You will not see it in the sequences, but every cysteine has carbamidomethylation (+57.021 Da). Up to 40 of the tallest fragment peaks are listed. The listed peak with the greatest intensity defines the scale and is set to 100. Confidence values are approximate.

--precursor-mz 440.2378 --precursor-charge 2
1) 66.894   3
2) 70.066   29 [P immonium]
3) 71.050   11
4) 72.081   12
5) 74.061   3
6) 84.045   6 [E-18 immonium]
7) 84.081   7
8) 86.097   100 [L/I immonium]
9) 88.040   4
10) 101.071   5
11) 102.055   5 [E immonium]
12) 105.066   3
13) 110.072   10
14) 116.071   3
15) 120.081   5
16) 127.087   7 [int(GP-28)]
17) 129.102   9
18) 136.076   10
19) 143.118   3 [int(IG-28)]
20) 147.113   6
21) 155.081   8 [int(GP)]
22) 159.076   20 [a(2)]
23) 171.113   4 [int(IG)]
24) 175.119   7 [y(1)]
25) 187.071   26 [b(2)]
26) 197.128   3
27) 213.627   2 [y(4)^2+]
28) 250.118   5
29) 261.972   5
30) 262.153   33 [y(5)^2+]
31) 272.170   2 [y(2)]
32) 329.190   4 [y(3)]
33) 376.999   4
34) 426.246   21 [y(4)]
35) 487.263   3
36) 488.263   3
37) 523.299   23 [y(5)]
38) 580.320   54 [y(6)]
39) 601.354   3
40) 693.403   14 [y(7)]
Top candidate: GEIGPPGPR
P(correct): 99%
Explained intensity: 76%
Bonds covered: 7 of 8
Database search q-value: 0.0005
Measured neutral mass: 878.461 Da
Stretches of unproven order: G1-E2

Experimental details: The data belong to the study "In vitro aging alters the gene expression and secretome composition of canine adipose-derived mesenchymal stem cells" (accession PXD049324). The sample was prepared from Canis lupus familiaris. Recorded for this sample: strain: adipose-derived mesenchymal stem cells; material: secretome (conditioned culture medium); health: healthy donor; medium: serum-free DMEM low glucose, 48 h; extract: TCA/deoxycholate protein precipitation, trypsin digest. Digestion: trypsin. Instrument | Q Exactive Plus.